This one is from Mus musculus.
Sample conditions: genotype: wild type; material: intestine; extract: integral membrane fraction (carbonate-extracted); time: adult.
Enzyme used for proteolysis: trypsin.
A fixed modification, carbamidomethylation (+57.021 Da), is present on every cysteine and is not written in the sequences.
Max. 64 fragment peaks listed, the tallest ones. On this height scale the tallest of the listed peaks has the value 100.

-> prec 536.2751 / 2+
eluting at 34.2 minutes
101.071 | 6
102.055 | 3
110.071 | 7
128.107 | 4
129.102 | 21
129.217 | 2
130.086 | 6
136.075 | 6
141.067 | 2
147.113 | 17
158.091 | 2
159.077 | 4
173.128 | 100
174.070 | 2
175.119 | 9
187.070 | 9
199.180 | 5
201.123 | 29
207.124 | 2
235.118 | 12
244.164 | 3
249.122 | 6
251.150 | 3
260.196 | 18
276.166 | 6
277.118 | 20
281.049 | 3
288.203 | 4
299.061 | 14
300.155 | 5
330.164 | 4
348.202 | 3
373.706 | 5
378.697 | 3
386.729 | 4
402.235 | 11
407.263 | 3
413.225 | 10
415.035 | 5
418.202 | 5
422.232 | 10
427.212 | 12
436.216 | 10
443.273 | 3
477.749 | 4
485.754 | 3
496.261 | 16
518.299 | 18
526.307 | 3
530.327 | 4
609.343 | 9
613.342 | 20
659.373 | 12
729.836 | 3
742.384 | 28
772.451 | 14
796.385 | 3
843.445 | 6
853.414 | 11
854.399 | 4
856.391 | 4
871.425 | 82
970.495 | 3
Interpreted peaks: {"y(1) +R": 175.119, "y(2) +T": 276.166, "y(3) +H": 413.225, "y(4) +L": 526.307, "y(5) +S": 613.342, "y(6) +E": 742.384, "y(7) +E": 871.425, "y(7) 2+": 436.216, "y(8) +V": 970.495, "y(8) 2+": 485.754, "b(2) +TV": 201.123, "b(3) +E": 330.164, "b(7)": 796.385, "y(1)-NH3": 158.091, "y(7)-H2O": 853.414, "y(7)-NH3": 854.399, "y(7)-H2O 2+": 427.212, "a(2)": 173.128, "internal-LH": 251.150, "imm E": 102.055, "imm H": 110.071}
Best candidate: TVEESLHTR
Probability correct: 0.99
Mods: none
Elemental formula: C44H74N14O17
Monoisotopic mass: 1070.5356 Da
Precursor error: +0.0 ppm
Explained intensity: 53%
Bonds covered: 8 of 8
Source protein: Calcium and integrin-binding protein 1 (Cib1, Q9Z0F4)
Protein positions: 44-52
Protein's organism: Mus musculus
Stretches of unproven order: none